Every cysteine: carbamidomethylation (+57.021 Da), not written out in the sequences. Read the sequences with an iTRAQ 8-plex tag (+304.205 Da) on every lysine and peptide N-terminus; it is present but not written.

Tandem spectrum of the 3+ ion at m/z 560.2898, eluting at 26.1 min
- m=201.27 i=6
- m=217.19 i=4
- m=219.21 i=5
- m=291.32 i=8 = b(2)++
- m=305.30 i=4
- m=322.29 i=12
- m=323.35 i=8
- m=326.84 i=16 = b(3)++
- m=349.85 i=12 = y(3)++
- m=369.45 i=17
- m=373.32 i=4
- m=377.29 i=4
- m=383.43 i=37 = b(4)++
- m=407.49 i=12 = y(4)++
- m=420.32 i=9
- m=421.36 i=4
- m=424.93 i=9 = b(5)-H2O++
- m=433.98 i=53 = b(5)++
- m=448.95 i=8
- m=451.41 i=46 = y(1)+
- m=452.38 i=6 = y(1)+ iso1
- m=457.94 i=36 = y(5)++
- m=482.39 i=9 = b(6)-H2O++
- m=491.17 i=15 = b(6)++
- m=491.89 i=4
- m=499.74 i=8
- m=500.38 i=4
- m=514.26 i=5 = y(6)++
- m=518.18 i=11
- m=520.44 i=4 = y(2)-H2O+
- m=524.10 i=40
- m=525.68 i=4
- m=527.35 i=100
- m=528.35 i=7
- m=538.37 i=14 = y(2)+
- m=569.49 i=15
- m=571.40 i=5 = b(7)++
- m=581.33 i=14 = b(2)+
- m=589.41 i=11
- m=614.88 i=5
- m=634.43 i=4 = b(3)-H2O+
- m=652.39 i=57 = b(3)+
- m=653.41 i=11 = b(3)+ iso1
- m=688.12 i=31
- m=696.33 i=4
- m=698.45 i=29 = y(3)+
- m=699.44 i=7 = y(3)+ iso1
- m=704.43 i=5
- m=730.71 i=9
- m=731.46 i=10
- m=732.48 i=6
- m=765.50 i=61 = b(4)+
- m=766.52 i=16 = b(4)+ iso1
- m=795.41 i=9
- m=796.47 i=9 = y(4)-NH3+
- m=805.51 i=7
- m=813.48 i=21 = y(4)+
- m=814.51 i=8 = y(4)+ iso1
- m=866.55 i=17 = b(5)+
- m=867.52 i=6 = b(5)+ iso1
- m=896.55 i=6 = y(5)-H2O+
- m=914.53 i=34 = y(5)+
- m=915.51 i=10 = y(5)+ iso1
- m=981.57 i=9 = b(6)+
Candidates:
#1 EM[Oxidation]AITDCSK | confident, 99%
Modifications: oxidation on M2
Molecular formula: C55[13C]14H119N17[15N]2O24S2
Theoretical neutral mass: 1677.8527 Da
Explained intensity: 62%
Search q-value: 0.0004
Stretches of unproven order: E1-M2

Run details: Organism: Rattus rattus. Experimental condition: material: INS-1E insulinoma cells; strain: INS-1E. Proteolysis: trypsin. Spectra from LTQ Orbitrap Velos, fragmentation method CID. Fragments were measured at unit resolution, so match them within 0.5 m/z.